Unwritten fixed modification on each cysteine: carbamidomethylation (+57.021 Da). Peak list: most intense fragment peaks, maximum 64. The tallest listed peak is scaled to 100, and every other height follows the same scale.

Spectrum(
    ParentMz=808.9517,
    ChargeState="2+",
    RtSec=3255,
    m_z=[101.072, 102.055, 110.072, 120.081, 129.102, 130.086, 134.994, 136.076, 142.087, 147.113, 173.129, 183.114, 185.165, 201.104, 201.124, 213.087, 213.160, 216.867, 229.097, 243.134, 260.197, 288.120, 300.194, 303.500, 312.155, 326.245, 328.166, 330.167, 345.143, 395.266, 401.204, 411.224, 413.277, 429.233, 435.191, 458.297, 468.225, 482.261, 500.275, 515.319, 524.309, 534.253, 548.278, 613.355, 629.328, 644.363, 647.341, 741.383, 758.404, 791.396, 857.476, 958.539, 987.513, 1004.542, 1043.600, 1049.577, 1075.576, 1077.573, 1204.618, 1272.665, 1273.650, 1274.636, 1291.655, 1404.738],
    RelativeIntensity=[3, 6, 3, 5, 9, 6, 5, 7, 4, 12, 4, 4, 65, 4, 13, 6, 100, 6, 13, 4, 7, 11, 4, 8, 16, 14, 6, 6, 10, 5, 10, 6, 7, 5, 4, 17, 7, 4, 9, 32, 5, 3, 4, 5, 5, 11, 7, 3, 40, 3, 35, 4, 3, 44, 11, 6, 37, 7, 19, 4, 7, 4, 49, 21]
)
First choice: LVISEAFVNEGPTLK
Estimated confidence: secure, 99%
Theoretical neutral mass: 1615.8821 Da
Intensity explained: 80%
Bonds covered: 12 of 14
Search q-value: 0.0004
Measured neutral mass: 1615.889 Da
Residues whose order the peaks leave open: L1-V2, P12-T13
Assignments: 147.113 (y1) | 260.197 (y2) | 458.297 (y4) | 515.319 (y5) | 644.363 (y6) | 758.404 (y7) | 857.476 (y8) | 1004.542 (y9) | 1075.576 (y10) | 1204.618 (y11) | 1291.655 (y12) | 1404.738 (y13) | 213.160 (b2) | 326.245 (b3) | 413.277 (b4) | 613.355 (b6) | 129.102 (y1-H2O) | 130.086 (y1-NH3) | 741.383 (y7-NH3) | 987.513 (y9-NH3) | 1273.650 (y12-H2O) | 1274.636 (y12-NH3) | 395.266 (b4-H2O) | 524.309 (b5-H2O) | 185.165 (a2) | 173.129 (IS-CO internal) | 183.114 (IS-H2O internal) | 201.124 (IS internal) | 288.120 (SEA internal) | 300.194 (VIS internal) | 312.155 (ISE-H2O internal) | 330.167 (ISE internal) | 401.204 (ISEA internal) | 429.233 (VISE internal) | 435.191 (SEAF internal) | 102.055 (imm(E)) | 120.081 (imm(F))

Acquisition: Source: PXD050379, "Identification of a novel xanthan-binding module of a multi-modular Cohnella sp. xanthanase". The biological source of the sample is Cohnella sp. Recorded for this sample: strain: 56 VKM B-36720; genome: JAZDQE000000000; material: culture supernatant (secretome); extract: in-gel tryptic digest. enzyme=trypsin. Instrument: Q Exactive HF, HCD.